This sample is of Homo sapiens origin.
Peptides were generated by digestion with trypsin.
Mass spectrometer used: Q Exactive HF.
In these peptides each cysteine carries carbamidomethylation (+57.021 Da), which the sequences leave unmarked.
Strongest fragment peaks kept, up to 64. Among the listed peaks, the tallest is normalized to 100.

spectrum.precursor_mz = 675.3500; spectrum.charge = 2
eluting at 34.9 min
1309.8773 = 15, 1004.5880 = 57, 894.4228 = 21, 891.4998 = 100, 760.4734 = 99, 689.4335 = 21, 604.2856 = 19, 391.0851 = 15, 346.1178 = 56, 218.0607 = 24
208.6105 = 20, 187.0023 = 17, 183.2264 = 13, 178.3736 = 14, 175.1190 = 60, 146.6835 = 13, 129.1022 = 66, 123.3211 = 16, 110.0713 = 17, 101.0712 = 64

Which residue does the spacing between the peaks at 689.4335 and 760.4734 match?
Spacing 71.0399 -> alanine (A), residue mass 71.0371.

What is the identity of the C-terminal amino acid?
Arginine (R).

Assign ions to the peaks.
- 101.0712: Imm-Q
- 175.1190: y1
- 218.0607: b2
- 346.1178: b3
- 689.4335: y6
- 760.4734: y7
- 891.4998: y8
- 1004.5880: y9

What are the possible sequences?
GCQLMATATLKR, fairly confident, 90%

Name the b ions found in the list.
b2 and b3.

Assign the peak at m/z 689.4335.
m/z 689.4335 = y6; the last 6 residues (TATLKR), charge 1+.